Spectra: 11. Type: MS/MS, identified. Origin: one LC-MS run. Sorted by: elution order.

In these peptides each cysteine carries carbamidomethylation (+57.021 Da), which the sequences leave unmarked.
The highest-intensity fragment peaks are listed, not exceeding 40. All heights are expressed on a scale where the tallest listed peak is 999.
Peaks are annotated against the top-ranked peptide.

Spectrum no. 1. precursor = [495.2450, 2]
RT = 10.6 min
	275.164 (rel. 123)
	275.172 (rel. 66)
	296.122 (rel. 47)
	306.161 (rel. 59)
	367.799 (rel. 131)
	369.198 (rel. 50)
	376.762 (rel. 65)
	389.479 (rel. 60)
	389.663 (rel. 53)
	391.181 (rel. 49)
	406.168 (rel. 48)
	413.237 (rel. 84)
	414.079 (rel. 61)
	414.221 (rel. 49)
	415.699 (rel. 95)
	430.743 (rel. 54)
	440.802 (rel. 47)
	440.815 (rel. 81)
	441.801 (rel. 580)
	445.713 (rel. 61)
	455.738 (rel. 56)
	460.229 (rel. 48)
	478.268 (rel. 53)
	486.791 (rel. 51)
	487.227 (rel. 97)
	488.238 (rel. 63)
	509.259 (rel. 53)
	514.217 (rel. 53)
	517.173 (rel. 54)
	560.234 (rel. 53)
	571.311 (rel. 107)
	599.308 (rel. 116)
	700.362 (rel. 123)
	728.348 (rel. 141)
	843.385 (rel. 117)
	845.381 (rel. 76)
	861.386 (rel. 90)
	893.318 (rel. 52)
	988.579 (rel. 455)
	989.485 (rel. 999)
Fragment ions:
391.181: y3+
599.308: b5+
728.348: b6+
843.385: b7+
413.237: a3+
571.311: a5+
989.485: precursor+
ID: RHFSAEDK, 90%
Mass error: +2.8 ppm
Protein's organism: Caulobacter vibrioides

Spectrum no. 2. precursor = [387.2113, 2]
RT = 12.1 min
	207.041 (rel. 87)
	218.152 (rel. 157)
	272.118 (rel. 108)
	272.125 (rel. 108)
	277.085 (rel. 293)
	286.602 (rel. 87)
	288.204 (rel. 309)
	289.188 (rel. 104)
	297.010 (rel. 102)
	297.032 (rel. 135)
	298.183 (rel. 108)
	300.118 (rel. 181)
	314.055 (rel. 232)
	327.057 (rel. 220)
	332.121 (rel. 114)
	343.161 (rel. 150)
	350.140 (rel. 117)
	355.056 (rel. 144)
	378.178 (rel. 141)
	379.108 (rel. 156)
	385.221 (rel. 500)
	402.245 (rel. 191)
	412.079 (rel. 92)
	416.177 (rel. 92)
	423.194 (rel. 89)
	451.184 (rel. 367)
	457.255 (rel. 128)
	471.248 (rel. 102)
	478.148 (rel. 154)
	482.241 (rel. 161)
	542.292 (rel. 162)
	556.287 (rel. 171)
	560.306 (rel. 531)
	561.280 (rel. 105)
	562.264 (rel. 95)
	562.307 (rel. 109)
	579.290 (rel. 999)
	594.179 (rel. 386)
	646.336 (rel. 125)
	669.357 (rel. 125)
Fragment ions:
218.152: y2+
289.188: y3+
560.306: y6+
471.248: y5-H2O+
542.292: y6-H2O+
ID: NVAEAAAK, 90%
Mass error: +0.2 ppm
Protein's organism: Caulobacter vibrioides

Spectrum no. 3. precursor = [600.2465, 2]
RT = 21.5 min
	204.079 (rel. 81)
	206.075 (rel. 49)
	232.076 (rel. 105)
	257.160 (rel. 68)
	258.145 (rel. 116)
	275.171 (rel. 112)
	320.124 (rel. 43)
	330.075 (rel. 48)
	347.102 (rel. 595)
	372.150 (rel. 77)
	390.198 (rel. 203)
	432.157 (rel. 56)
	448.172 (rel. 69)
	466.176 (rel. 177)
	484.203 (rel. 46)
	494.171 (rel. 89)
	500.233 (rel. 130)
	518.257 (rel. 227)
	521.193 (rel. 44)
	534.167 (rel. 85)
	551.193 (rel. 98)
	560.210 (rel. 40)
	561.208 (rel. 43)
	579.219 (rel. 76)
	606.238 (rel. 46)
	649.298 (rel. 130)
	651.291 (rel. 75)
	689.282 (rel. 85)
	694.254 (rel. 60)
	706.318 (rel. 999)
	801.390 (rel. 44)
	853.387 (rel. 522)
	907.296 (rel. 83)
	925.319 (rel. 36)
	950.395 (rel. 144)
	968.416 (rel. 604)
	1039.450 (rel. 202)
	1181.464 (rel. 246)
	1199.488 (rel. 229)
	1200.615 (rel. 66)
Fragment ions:
275.171: y2+
390.198: y3+
518.257: y4+
649.298: y5+
706.318: y6+
853.387: y7+
968.416: y8+
1039.450: y9+
232.076: b2+
347.102: b3+
494.171: b4+
551.193: b5+
925.319: b8+
257.160: y2-H2O+
258.145: y2-NH3+
204.079: a2+
466.176: a4+
1199.488: precursor+
320.124: internal-DFG
372.150: internal-QDQ
432.157: internal-GMQD
ID: CADFGMQDQK, 99%
Mass error: +3.1 ppm
Protein's organism: Caulobacter vibrioides

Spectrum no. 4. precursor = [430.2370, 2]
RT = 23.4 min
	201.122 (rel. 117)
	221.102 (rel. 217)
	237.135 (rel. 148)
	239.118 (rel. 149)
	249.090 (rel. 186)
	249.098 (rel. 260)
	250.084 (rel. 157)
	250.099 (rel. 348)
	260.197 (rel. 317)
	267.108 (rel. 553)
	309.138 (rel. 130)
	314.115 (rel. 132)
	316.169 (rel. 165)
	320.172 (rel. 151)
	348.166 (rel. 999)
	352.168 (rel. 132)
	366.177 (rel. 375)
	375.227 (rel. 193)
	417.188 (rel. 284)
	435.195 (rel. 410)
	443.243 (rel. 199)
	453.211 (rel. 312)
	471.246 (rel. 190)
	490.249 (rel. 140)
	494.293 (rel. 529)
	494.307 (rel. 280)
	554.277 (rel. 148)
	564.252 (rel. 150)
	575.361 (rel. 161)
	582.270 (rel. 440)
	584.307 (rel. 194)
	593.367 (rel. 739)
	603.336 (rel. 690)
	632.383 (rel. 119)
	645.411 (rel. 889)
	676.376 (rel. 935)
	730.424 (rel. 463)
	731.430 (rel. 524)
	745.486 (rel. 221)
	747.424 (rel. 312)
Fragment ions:
260.197: y2+
494.293: y4+
593.367: y5+
730.424: y6+
267.108: b2+
366.177: b3+
453.211: b4+
575.361: y5-H2O+
249.098: b2-H2O+
348.166: b3-H2O+
435.195: b4-H2O+
582.270: b5-H2O+
239.118: a2+
237.135: internal-HV
ID: EHVSFLK, 99%
Mass error: -0.6 ppm
Protein's organism: Caulobacter vibrioides

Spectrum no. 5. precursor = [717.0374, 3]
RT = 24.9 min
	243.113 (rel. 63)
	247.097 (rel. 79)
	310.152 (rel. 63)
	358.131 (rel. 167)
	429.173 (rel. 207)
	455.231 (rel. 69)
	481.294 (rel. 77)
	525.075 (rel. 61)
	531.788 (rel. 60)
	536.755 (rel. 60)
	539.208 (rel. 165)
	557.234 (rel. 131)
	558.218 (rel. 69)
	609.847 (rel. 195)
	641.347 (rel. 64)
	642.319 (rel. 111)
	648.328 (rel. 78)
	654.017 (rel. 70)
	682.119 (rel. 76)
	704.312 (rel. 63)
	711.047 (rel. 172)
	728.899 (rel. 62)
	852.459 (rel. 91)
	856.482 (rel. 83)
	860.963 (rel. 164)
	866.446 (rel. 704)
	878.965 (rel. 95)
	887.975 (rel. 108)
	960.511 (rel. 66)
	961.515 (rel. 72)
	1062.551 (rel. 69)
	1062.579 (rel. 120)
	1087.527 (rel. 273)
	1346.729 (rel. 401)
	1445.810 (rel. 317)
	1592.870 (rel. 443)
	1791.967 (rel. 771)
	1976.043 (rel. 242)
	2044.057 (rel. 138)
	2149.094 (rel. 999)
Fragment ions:
866.446: y8+
1062.579: y10+
531.788: y10++
609.847: y11++
1346.729: y12+
1445.810: y13+
1592.870: y14+
860.963: y15++
1791.967: y16+
960.511: y17++
358.131: b4+
429.173: b5+
557.234: b6+
704.312: b7+
1087.527: b10+
642.319: b12++
852.459: y15-NH3++
887.975: y16-NH3++
2149.094: precursor+
ID: DGGQAQFVQRPVPVAHEASR, 90%
Mass error: +3.7 ppm
Protein's organism: Caulobacter vibrioides

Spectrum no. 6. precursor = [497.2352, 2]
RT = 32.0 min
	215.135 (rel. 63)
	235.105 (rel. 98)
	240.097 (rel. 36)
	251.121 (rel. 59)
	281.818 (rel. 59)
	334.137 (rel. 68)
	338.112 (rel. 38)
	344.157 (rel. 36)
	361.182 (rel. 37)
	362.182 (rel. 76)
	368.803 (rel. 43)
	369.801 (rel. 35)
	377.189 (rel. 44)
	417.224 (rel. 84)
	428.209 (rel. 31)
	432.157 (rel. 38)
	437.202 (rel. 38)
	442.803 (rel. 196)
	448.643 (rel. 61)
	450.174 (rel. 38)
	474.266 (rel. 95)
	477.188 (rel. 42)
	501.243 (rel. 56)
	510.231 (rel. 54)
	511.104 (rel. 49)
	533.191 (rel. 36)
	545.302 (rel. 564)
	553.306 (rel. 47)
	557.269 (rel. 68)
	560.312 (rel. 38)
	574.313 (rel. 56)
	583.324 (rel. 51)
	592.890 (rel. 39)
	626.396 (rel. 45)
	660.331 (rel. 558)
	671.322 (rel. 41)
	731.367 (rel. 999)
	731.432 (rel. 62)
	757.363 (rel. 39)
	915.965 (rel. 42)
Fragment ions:
361.182: y3+
474.266: y4+
545.302: y5+
660.331: y6+
731.367: y7+
334.137: b3+
344.157: y3-NH3+
235.105: a2+
ID: DFADAIEGR, 90% / DFADAVEAR, 5%
The fragments do not clearly separate these candidates.
Mass error: -0.5 ppm
Protein's organism: Caulobacter vibrioides

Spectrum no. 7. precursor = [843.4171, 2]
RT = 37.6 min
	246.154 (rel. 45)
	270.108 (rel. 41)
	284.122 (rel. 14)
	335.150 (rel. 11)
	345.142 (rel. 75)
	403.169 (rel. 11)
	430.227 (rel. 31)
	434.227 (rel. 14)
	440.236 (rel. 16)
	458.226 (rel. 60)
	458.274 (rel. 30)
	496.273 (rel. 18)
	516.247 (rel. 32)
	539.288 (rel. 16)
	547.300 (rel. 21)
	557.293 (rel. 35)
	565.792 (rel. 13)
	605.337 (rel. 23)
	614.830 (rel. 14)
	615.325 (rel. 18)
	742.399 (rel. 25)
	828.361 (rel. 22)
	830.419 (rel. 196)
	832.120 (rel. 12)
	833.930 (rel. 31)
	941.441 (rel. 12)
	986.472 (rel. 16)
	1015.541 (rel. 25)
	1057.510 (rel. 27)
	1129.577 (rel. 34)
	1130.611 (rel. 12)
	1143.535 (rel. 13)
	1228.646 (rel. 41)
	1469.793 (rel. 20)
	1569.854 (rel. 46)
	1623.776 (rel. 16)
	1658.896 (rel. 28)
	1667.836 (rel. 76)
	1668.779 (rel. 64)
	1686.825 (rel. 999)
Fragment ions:
458.274: y4+
605.337: y5+
742.399: y6+
986.472: y8+
1057.510: y9+
516.247: b4+
ID: LSEWLAEDHFPSVR, 90%
Mass error: -0.8 ppm
Protein's organism: Caulobacter vibrioides

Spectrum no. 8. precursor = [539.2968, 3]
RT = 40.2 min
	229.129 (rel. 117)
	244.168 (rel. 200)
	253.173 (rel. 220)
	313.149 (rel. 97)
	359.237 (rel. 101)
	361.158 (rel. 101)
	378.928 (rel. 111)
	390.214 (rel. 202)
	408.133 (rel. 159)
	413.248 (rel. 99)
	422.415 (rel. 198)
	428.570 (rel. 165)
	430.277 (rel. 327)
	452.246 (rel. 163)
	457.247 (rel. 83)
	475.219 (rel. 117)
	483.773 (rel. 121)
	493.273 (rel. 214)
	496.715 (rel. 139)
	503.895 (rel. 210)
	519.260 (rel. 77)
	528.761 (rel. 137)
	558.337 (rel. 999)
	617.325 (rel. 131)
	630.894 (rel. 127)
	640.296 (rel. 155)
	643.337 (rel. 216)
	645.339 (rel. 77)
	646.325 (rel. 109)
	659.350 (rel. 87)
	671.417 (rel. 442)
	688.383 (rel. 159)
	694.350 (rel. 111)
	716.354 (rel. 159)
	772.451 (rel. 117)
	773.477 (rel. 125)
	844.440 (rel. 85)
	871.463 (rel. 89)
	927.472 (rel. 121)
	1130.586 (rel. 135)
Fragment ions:
359.237: y3+
430.277: y4+
558.337: y5+
671.417: y6+
772.451: y7+
452.246: b5+
716.354: b7+
229.129: y2-NH3+
413.248: y4-NH3+
927.472: b9-H2O+
ID: GPSPLYTQTLQALAR, 90%
Mass error: -2.7 ppm
Protein's organism: Caulobacter vibrioides

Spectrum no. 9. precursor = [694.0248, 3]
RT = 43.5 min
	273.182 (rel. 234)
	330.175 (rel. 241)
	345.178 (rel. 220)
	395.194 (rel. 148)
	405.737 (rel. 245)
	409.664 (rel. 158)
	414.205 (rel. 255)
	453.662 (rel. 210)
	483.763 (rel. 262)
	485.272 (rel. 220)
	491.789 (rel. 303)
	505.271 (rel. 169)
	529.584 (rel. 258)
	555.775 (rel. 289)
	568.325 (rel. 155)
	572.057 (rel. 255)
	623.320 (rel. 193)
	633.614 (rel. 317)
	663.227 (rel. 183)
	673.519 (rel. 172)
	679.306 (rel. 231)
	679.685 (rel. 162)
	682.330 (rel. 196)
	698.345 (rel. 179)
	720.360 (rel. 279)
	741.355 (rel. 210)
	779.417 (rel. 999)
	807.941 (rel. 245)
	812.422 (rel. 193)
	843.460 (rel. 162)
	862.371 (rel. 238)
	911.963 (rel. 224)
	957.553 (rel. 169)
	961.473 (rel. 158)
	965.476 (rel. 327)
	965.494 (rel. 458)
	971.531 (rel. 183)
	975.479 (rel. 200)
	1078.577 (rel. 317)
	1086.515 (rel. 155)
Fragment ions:
779.417: y7+
965.494: y8+
1078.577: y9+
911.963: y17++
345.178: b4+
ID: SGLSLGAGDLMIWPAPTHTR, 90%
Mass error: -2.2 ppm
Protein's organism: Caulobacter vibrioides

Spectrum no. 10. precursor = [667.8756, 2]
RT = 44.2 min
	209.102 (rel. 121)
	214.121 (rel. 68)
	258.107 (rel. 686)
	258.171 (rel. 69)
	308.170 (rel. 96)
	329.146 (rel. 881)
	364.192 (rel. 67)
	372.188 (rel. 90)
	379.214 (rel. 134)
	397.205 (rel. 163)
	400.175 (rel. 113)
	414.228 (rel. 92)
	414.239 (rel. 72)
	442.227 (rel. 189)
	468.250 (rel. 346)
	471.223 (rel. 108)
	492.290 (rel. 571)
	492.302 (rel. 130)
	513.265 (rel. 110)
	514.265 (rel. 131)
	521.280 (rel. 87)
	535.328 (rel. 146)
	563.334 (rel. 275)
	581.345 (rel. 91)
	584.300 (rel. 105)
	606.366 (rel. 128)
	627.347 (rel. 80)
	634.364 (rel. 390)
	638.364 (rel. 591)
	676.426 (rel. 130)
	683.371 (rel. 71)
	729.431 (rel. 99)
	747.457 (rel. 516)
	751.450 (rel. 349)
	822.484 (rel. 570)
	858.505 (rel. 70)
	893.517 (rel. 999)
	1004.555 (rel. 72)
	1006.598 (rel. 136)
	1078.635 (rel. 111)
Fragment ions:
606.366: y5+
893.517: y8+
1006.598: y9+
258.107: b3+
329.146: b4+
442.227: b5+
ID: AEGALSLSIAFQK, 90%
Mass error: +9.3 ppm
Protein's organism: Caulobacter vibrioides

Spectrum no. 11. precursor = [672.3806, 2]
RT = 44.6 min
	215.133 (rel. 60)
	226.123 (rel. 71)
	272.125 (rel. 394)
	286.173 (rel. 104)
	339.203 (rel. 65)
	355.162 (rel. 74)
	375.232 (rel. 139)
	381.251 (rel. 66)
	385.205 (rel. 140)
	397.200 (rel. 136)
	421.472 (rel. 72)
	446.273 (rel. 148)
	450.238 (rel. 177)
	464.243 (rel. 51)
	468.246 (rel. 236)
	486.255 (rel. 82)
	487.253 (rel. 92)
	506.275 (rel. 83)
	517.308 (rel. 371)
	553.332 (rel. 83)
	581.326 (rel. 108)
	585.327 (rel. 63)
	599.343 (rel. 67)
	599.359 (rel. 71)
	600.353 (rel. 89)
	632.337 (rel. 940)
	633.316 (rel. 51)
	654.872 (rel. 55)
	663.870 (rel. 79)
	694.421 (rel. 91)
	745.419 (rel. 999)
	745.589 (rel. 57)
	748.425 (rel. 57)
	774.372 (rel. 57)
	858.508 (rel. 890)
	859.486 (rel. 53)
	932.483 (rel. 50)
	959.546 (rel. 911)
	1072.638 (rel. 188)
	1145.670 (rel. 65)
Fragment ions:
375.232: y3+
446.273: y4+
517.308: y5+
632.337: y6+
745.419: y7+
858.508: y8+
959.546: y9+
1072.638: y10+
272.125: b3+
385.205: b4+
486.255: b5+
599.343: b6+
468.246: b5-H2O+
581.326: b6-H2O+
694.421: b7-H2O+
663.870: precursor-NH3++
ID: EAALTLIDAALSR, 99%
Mass error: +0.8 ppm
Protein's organism: Caulobacter vibrioides

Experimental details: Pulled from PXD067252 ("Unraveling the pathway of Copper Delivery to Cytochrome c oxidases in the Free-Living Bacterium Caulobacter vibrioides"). Sample from Caulobacter vibrioides NA1000. The study examines how Caulobacter vibrioides delivers copper to its aa3-type and cbb3-type cytochrome c oxidases, including the roles of the FixI ATPase, the PccA chaperone, CtaG and the outer membrane receptor TccA. Label-free proteomics compared whole-cell proteomes of wild type and Cu-trafficking or oxidase mutants, and of cells grown aerobically or microaerobically in PYE medium. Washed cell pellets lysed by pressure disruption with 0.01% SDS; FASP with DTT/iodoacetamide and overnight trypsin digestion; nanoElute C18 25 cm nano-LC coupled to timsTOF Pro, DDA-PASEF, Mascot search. Conditions of this sample: strain: NA1000; material: whole cells. Proteolytic enzyme: trypsin. Mass spectrometer used: timsTOF Pro.